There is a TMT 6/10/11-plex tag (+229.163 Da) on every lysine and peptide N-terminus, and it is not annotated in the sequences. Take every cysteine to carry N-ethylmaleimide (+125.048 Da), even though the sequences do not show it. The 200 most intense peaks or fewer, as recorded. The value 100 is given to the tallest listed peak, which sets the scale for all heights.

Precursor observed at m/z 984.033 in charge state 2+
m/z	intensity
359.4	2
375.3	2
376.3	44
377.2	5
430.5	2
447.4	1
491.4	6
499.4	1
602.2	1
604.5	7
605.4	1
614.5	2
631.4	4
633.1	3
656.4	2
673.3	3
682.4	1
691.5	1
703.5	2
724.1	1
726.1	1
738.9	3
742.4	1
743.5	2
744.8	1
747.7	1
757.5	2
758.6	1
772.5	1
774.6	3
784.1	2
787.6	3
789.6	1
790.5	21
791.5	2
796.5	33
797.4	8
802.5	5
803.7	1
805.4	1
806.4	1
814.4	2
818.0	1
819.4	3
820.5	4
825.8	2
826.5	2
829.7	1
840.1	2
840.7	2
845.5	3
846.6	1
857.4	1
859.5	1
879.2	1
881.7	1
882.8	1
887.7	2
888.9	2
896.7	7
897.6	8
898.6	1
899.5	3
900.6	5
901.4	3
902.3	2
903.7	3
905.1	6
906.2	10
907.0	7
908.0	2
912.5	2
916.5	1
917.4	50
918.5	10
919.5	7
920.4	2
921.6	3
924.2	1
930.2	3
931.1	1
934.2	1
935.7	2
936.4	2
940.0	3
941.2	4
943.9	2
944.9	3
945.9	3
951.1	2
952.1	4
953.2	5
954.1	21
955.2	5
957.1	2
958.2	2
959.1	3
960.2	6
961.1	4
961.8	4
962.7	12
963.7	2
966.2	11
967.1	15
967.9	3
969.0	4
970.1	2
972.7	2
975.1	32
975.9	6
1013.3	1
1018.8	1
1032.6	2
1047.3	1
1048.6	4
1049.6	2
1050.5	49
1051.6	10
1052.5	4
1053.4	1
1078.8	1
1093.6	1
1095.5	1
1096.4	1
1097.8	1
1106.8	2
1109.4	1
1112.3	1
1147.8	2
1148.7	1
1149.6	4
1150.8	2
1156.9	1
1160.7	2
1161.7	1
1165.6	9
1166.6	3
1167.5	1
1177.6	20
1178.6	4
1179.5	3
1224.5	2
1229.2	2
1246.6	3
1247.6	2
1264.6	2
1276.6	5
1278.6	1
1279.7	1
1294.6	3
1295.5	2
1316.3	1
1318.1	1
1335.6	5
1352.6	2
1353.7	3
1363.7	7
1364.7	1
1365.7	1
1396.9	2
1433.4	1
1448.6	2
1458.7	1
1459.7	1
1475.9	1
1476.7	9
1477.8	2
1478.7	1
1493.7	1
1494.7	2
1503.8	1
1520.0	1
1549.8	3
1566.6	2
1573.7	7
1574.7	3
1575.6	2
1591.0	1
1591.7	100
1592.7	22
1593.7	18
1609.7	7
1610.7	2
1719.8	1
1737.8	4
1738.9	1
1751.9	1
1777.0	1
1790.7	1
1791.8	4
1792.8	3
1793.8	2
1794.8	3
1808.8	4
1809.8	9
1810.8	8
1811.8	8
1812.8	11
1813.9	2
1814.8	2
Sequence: SLSREDMESVLDK
ID confidence: 0.99
Intensity explained: 51%; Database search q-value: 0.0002; Source protein: Signal recognition particle receptor subunit alpha (Srpra, Q9DBG7); Protein positions: 330-342; Protein's organism: Mus musculus; Precursor neutral mass: 1966.051 Da
Peak annotations: 376.3 (y(1)+); 491.4 (y(2)+); 604.5 (y(3)+); 703.5 (y(4)+); 790.5 (y(5)+); 1050.5 (y(7)+); 1165.6 (y(8)+); 1294.6 (y(9)+); 673.3 (b(4)+); 802.5 (b(5)+); 917.4 (b(6)+); 1048.6 (b(7)+); 1177.6 (b(8)+); 1363.7 (b(10)+); 1476.7 (b(11)+); 1591.7 (b(12)+); 796.5 (b(12)++); 1032.6 (y(7)-H2O+); 1276.6 (y(9)-H2O+); 899.5 (b(6)-H2O+); 1246.6 (b(9)-H2O+); 1573.7 (b(12)-H2O+); 975.1 (parent-H2O++); 377.2 (y(1)+ isotope); 605.4 (y(3)+ isotope); 791.5 (y(5)+ isotope); 918.5 (b(6)+ isotope); 1049.6 (b(7)+ isotope); 1051.6 (y(7)+ isotope); 1166.6 (y(8)+ isotope); 1178.6 (b(8)+ isotope); 1295.5 (y(9)+ isotope); 1364.7 (b(10)+ isotope); 1477.8 (b(11)+ isotope); 1592.7 (b(12)+ isotope)

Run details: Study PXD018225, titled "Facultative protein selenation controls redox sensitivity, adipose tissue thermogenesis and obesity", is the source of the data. The sample analysed here came from Mus musculus. Peptides were generated by digestion with trypsin. Tandem mass spectra were obtained on LTQ Orbitrap Velos by means of CID fragmentation. Expect fragment mass errors of up to 0.5 m/z.